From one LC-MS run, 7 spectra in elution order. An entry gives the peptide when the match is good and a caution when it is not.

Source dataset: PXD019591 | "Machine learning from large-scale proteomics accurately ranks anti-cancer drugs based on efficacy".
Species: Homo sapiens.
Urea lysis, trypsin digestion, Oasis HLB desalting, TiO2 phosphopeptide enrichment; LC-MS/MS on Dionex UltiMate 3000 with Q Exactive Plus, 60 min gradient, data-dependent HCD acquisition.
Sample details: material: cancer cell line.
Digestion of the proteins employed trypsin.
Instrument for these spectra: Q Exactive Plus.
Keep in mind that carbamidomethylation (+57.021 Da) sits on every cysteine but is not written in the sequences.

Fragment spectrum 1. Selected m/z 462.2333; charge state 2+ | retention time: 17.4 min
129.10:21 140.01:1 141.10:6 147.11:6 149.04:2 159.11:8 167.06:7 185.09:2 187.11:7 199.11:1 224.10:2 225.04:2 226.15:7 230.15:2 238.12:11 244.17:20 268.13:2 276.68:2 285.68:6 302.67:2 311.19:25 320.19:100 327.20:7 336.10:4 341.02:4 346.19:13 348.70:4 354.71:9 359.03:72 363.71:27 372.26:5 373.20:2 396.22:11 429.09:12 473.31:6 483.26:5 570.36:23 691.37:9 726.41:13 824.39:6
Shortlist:
1. VSS(+79.97)PTKPK (prob. 0.99)
Modified residues: phosphorylation on S3
Species: Homo sapiens
Order not fixed by the main ion series: none
Peak labels:
* 147.11 = y1
* 244.17 = y2
* 372.26 = y3
* 473.31 = y4
* 570.36 = y5
* 285.68 = y5 2+
* 824.39 = y7
* 187.11 = b2
* 129.10 = y1-H2O
* 226.15 = y2-H2O
* 276.68 = y5-H2O 2+
* 320.19 = y6-H3PO4 2+
* 726.41 = y7-H3PO4
* 363.71 = y7-H3PO4 2+
* 336.10 = b3-H2O
* 159.11 = a2
* 199.11 = int. PT
* 230.15 = int. TK
* 327.20 = int. PTK

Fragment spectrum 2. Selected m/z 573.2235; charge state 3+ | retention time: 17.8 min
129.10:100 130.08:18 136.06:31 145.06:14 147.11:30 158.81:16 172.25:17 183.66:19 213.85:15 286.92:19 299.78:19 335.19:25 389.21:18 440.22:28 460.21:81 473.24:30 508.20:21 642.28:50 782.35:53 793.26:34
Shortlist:
1. GSSSSS(+79.97)PEHSASSDSTK (prob. 0.50)
2. GSSSS(+79.97)SPEHSASSDSTK (prob. 0.15)
3. GSS(+79.97)SSSPEHSASSDSTK (prob. 0.10)
4. GSSS(+79.97)SSPEHSASSDSTK (prob. 0.10)
5. something else (prob. 0.15)
Species: Homo sapiens
Peak labels (best match):
* 147.11 = y1
* 335.19 = y3
* 782.35 = y8
* 460.21 = y9 2+
* 145.06 = b2
* 129.10 = y1-H2O
* 130.08 = y1-NH3

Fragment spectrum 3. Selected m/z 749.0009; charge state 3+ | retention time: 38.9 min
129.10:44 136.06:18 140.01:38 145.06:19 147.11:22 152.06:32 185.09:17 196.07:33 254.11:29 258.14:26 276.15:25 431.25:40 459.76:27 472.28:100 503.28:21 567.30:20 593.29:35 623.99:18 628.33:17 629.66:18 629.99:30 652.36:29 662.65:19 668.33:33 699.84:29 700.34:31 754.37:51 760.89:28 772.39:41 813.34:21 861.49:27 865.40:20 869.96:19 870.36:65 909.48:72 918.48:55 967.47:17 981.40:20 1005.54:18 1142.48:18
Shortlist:
1. GSS(+79.97)PSIRPIQGSQGSSS(+79.97)PVEK (prob. 0.80)
2. GSS(+79.97)PSIRPIQGSQGSS(+79.97)SPVEK (prob. 0.15)
Species: Homo sapiens
Peak labels (best match):
* 147.11 = y1
* 276.15 = y2
* 472.28 = y4
* 813.34 = y7
* 870.36 = y8
* 1142.48 = y11
* 967.47 = y18 2+
* 145.06 = b2
* 129.10 = y1-H2O
* 258.14 = y2-H2O
* 628.33 = y6-H3PO4
* 772.39 = y8-H3PO4
* 981.40 = y9-NH3
* 869.96 = y17-H3PO4 2+
* 918.48 = y18-H3PO4 2+
* 1005.54 = b10-H3PO4
* 503.28 = b10-H3PO4 2+
* 185.09 = int. PS

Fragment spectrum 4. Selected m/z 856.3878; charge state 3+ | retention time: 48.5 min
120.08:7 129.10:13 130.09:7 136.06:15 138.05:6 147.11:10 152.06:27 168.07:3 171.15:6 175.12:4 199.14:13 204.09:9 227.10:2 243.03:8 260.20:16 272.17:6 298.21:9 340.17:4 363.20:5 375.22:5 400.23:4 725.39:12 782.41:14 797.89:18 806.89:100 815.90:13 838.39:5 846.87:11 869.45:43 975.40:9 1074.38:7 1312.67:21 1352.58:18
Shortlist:
1. VVVISSSEDSDAENS(+79.97)VSGPEVQPR (prob. 0.30)
2. VVVIS(+79.97)SSEDSDAENSVSGPEVQPR (prob. 0.15)
3. VVVISS(+79.97)SEDSDAENSVSGPEVQPR (prob. 0.15)
4. VVVISSS(+79.97)EDSDAENSVSGPEVQPR (prob. 0.15)
5. something else (prob. 0.25)
Peak labels (best match):
* 175.12 = y1
* 272.17 = y2
* 400.23 = y3
* 725.39 = y6
* 363.20 = y6 2+
* 782.41 = y7
* 869.45 = y8
* 199.14 = b2
* 298.21 = b3
* 171.15 = a2

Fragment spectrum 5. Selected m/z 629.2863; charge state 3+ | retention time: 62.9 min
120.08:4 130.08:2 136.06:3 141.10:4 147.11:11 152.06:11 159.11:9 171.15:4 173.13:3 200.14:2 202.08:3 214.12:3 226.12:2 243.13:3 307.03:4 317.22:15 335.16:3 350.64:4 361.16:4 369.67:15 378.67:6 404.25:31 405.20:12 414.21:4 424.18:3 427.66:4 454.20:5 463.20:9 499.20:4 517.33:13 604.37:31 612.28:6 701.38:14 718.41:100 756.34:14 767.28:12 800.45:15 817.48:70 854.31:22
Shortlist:
1. SS(+79.97)PHGS(+79.97)LGSVVNSLSGLK (prob. 0.40)
2. S(+79.97)S(+79.97)PHGSLGSVVNSLSGLK (prob. 0.15)
3. SS(+79.97)PHGSLGS(+79.97)VVNSLSGLK (prob. 0.15)
4. S(+79.97)SPHGS(+79.97)LGSVVNSLSGLK (prob. 0.10)
5. something else (prob. 0.20)
Peak labels (best match):
* 147.11 = y1
* 317.22 = y3
* 159.11 = y3 2+
* 404.25 = y4
* 517.33 = y5
* 604.37 = y6
* 718.41 = y7
* 817.48 = y8
* 130.08 = y1-NH3
* 701.38 = y7-NH3
* 800.45 = y8-NH3
* 202.08 = int. NS
* 214.12 = int. VN

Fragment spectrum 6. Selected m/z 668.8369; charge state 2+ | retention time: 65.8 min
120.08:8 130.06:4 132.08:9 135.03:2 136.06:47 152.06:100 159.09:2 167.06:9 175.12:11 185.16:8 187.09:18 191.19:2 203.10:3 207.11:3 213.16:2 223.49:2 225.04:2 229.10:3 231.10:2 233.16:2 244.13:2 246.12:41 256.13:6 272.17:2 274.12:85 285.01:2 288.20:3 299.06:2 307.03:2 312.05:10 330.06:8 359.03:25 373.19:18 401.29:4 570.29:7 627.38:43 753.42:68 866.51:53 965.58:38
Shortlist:
1. SWVIGS(+79.97)PEILR (prob. 0.99)
Modified residues: phosphorylation on S6
Species: Homo sapiens
Order not fixed by the main ion series: S1-W2, I4-S6, P7-E8
Peak labels:
* 175.12 = y1
* 288.20 = y2
* 401.29 = y3
* 627.38 = y5
* 274.12 = b2
* 373.19 = b3
* 753.42 = y7-H3PO4
* 866.51 = y8-H3PO4
* 965.58 = y9-H3PO4
* 246.12 = a2
* 185.16 = int. VI-CO
* 213.16 = int. VI
* 159.09 = imm. W

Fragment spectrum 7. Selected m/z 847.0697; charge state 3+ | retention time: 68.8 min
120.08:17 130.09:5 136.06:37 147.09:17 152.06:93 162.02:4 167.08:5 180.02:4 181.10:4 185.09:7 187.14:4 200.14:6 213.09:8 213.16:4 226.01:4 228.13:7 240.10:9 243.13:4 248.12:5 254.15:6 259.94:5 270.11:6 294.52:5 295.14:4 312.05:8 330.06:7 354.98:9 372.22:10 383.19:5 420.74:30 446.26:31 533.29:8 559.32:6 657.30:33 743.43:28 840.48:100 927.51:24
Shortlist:
1. T(+79.97)PS(+79.97)PLVLEGTIEQSSPPLSPTTK (prob. 0.80)
2. something else (prob. 0.20)
Peak labels:
* 446.26 = y4
* 533.29 = y5
* 743.43 = y7
* 372.22 = y7 2+
* 840.48 = y8
* 420.74 = y8 2+
* 927.51 = y9
* 130.09 = y1-NH3
* 181.10 = b2-H3PO4
* 657.30 = b6-H3PO4
* 167.08 = int. SP-H2O
* 185.09 = int. SP
* 213.16 = int. LV
* 243.13 = int. LE